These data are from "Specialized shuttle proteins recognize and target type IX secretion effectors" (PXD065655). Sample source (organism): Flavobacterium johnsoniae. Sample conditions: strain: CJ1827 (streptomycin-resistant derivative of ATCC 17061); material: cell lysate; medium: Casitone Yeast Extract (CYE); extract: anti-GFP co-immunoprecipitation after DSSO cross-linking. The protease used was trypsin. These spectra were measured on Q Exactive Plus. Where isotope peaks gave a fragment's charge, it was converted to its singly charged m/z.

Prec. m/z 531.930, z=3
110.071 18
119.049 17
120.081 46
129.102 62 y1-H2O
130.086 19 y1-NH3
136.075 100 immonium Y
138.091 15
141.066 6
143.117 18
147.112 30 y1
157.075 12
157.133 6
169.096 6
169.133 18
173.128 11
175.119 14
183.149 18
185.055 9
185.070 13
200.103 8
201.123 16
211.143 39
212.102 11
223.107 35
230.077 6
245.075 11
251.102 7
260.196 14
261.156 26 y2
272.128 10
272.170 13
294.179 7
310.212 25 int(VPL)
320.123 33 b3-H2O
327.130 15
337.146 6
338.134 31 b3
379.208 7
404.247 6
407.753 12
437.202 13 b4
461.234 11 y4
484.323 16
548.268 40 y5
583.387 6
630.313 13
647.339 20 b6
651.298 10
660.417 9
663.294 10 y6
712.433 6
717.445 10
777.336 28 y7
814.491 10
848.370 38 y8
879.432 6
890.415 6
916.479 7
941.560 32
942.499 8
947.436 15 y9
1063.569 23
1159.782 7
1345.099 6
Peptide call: SSYVPLVANDSAENK
Est. probability: 99%
Alternative assignments: none found
Modified residues: none
Formula: C68H108N18O26
Matched intensity: 44%
Bond coverage: 10 of 14
Neutral mass: 1592.768 Da